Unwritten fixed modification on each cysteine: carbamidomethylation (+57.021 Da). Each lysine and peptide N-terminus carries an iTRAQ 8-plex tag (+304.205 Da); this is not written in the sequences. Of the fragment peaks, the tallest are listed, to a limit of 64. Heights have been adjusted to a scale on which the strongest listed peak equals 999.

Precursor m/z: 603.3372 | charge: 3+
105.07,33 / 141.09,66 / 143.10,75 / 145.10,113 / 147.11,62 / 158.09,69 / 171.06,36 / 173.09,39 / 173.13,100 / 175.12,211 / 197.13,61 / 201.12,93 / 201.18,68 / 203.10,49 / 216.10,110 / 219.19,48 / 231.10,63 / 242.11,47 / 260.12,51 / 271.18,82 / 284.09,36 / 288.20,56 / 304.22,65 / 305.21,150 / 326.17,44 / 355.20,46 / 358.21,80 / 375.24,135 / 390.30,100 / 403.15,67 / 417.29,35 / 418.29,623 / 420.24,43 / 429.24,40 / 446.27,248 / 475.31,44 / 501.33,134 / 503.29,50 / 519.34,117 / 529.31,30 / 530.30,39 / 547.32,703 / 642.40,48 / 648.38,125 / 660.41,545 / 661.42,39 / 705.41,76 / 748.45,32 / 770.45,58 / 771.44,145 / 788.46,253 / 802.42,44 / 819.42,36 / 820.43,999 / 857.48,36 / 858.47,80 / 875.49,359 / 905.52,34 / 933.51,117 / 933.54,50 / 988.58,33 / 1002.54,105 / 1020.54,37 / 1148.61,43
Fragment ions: 175.12 (y1 +R) | 288.20 (y2 +I) | 375.24 (y3 +S) | 446.27 (y4 +A) | 547.32 (y5 +T) | 660.41 (y6 +L) | 788.46 (y7 +Q) | 875.49 (y8 +S) | 988.58 (y9 +L) | 418.29 (b1 +I) | 519.34 (b2 +T) | 648.38 (b3 +E) | 705.41 (b4 +G) | 820.43 (b5 +D) | 933.51 (b6 +L) | 1020.54 (b7 +S) | 1148.61 (b8 +Q) | 158.09 (y1-NH3) | 271.18 (y2-NH3) | 358.21 (y3-NH3) | 429.24 (y4-NH3) | 529.31 (y5-H2O) | 530.30 (y5-NH3) | 642.40 (y6-H2O) | 770.45 (y7-H2O) | 771.44 (y7-NH3) | 857.48 (y8-H2O) | 858.47 (y8-NH3) | 501.33 (b2-H2O) | 802.42 (b5-H2O) | 1002.54 (b7-H2O) | 390.30 (a1) | 905.52 (a6) | 173.09 (int. TA) | 173.13 (int. LS-CO) | 201.12 (int. LS) | 203.10 (int. TE-CO) | 216.10 (int. SQ) | 231.10 (int. TE) | 242.11 (int. TAS-H2O) | 260.12 (int. TAS) | 403.15 (int. TEGD) | 305.21 (cleaved tag)
Leading candidate: ITEGDLSQLTASIR, probability 0.99
Modified residues: only the fixed ones
Molecular formula: C70[13C]7H134N21[15N]O27
Calculated mass: 1806.9994 Da
Precursor mass error: -5.3 ppm
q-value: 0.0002
Order taken from the database: none

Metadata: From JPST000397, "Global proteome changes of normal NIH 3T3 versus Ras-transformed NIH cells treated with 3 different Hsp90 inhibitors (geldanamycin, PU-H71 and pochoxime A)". The sample derives from Mus musculus. Sample conditions: material: cultured fibroblast cells; time: 24 h treatment; medium: DMEM with 10% fetal bovine serum; mixed in run: normal NIH-3T3 and Ras-transformed NIH-3T3 cells treated with vehicle (DMSO), geldanamycin, PU-H71 or pochoxime A. Protein digestion was performed with trypsin. The peptides were measured on TripleTOF 5600.